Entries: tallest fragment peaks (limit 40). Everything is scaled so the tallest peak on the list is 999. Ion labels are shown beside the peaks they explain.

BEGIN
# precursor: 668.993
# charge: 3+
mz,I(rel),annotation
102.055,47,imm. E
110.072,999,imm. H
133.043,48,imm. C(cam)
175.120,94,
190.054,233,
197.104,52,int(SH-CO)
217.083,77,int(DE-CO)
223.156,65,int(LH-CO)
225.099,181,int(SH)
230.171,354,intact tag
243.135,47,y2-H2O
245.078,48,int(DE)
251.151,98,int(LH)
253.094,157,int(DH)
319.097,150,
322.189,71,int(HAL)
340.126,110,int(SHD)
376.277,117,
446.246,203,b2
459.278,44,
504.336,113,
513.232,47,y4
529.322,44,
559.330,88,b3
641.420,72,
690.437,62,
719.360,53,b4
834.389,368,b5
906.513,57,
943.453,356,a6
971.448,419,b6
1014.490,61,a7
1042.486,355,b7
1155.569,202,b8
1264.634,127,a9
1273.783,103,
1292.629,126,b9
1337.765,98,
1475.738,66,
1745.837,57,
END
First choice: [TMT6plex]-TDLC[Carbamidomethyl]DHALHISHDEL
Estimated confidence: very strong
Modified residues: a TMT 6/10/11-plex tag on the N-terminus and carbamidomethylation on C4
Formula: C82[13C]4H134N23[15N]O29S
Theoretical neutral mass: 2003.9574 Da
Bond coverage: 9 of 14
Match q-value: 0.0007
Protein's organism: Homo sapiens
Neutral mass: 2003.957 Da
Stretches of unproven order: T1-D2, I10-S11, H12-L15

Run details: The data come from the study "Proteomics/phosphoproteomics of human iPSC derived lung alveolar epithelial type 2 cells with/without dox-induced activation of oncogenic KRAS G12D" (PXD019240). Material from Homo sapiens was analysed. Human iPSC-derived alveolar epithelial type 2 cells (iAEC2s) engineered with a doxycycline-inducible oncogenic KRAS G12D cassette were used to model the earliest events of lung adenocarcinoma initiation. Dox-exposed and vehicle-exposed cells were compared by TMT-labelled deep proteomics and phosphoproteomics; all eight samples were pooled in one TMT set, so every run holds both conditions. The sample: strain: iPSC line with NKX2-1 GFP and SFTPC tdTomato reporters; material: iPSC-derived alveolar epithelial type 2 cells; genotype: doxycycline-inducible KRAS G12D in AAVS1; extract: whole proteome; tmt mix: doxycycline vs vehicle. Protease for the digest: trypsin. Run on Q Exactive HF-X. Fragment m/z values are singly charged equivalents where a charge could be assigned, and as recorded otherwise.